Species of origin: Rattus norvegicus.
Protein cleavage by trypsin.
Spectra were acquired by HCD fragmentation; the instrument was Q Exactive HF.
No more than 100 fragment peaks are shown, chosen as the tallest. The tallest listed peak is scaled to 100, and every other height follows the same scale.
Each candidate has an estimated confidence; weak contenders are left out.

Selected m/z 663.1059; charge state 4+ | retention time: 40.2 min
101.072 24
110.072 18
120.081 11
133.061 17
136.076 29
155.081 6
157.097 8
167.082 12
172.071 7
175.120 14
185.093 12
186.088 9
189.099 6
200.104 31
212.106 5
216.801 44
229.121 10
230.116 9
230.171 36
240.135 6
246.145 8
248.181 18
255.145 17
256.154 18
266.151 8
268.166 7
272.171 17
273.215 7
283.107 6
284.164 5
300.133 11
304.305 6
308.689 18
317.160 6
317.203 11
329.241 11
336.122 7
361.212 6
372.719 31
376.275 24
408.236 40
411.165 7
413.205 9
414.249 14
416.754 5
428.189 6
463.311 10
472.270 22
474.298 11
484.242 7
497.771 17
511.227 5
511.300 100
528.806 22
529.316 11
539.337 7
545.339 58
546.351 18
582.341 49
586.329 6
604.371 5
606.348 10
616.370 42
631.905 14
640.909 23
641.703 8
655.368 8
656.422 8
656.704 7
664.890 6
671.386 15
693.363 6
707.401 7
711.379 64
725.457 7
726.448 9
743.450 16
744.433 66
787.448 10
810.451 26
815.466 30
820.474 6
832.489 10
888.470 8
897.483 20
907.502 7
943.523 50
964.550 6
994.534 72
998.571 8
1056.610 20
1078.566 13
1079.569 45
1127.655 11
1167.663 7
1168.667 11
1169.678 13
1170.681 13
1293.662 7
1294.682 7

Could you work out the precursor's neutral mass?
With 1.00728 as the proton mass, (m/z − 1.00728) × 4 = 2648.394 Da.

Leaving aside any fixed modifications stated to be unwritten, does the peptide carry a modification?
Yes, a TMT 6/10/11-plex tag on the N-terminus.

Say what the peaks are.
175.120 is y1 +R; 272.171 is y2 +P; 414.249 is y4 +AA; 511.300 is y5 +P; 256.154 is y5^2; 582.341 is y6 +A; 711.379 is y7 +E; 810.451 is y8 +V; 897.483 is y9 +S; 994.534 is y10 +P; 497.771 is y10^2; 1293.662 is y14; 361.212 is b1 +[TMT6plex]-M; 474.298 is b2 +L; 545.339 is b3 +A; 616.370 is b4 +A; 744.433 is b5 +Q; 815.466 is b6 +A; 943.523 is b7 +Q; 1056.610 is b8 +L; 1127.655 is b9 +A; 255.145 is y2-17; 693.363 is y7-18; 1079.569 is y23-18^2; 157.097 is PS-28 internal; 167.082 is PS-18 internal; 172.071 is GGG internal; 185.093 is PS internal; 186.088 is QG internal; 200.104 is AQ internal; 229.121 is VE internal; 230.116 is TQ internal; 240.135 is APA internal; 300.133 is QGGG internal; 413.205 is PSVE internal; 484.242 is PSVEA internal; 101.072 is Q immonium; 230.171 is tag ion

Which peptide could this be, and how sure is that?
- [TMT6plex]-MLAAQAQLATQGGGQPSVEAPAAPR (confidence 0.99)

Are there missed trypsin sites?
Missed sites: 0.